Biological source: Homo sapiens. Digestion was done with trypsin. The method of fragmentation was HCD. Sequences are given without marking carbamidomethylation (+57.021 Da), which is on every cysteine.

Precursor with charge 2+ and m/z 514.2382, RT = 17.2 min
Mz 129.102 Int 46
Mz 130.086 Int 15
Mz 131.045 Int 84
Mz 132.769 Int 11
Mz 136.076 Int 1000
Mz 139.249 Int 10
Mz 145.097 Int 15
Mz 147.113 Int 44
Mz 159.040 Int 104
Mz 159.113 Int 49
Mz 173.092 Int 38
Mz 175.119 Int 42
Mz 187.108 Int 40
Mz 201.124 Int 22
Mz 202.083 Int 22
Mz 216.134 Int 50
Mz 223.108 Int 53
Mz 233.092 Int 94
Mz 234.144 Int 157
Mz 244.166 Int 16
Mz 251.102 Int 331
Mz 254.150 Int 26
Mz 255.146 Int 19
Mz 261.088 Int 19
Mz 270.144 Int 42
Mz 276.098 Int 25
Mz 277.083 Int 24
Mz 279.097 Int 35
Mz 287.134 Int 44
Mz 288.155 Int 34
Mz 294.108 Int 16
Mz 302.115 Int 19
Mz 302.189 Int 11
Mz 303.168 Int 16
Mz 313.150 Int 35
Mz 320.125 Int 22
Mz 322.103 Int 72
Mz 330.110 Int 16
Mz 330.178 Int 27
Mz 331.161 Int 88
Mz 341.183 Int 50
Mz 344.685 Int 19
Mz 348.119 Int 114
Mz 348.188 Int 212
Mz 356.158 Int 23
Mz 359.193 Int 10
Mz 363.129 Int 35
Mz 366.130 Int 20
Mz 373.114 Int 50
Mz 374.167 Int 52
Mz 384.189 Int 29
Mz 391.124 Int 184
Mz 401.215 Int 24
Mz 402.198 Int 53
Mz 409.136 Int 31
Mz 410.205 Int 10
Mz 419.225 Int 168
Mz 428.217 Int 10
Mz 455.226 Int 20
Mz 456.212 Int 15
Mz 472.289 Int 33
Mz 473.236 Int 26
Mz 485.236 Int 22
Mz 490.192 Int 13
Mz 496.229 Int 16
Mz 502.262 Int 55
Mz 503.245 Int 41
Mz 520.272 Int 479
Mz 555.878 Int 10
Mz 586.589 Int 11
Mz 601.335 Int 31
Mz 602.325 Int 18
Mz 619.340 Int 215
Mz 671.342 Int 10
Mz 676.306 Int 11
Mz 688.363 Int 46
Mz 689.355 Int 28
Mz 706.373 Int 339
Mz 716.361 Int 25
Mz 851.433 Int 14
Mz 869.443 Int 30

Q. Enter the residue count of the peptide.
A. Residue count: 9.

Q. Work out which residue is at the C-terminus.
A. Residue: lysine (K).

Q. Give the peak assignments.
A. 129.102 is y1-H2O | 130.086 is y1-NH3 | 131.045 is a1 | 136.076 is imm Y | 145.097 is int(TA-CO) | 147.113 is y1 | 159.040 is b1 | 159.113 is int(SV-CO) | 173.092 is int(TA) | 187.108 is int(SV) | 201.124 is int(VT) | 202.083 is int(NS) | 216.134 is y2-H2O | 223.108 is int(YS-CO) | 233.092 is int(YS-H2O) | 234.144 is y2 | 251.102 is int(YS) | 270.144 is int(SVT-H2O) | 287.134 is int(TAN) | 288.155 is int(SVT) | 294.108 is a2 | 322.103 is b2 | 330.178 is y3-H2O | 331.161 is y3-NH3 | 344.685 is y7-H2O++ | 348.188 is y3 | 359.193 is int(SVTA) | 374.167 is int(TANS) | 391.124 is b3-H2O | 401.215 is y4-H2O | 402.198 is y4-NH3 | 409.136 is b3 | 419.225 is y4 | 490.192 is b4-H2O | 502.262 is y5-H2O | 503.245 is y5-NH3 | 520.272 is y5 | 601.335 is y6-H2O | 619.340 is y6 | 688.363 is y7-H2O | 706.373 is y7 | 851.433 is y8-H2O | 869.443 is y8

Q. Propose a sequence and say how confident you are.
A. (carb)-DYSVTANSK
How sure: near certain, 99%

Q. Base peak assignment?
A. Peak at m/z 136.076, assigned imm Y: the immonium ion of tyrosine.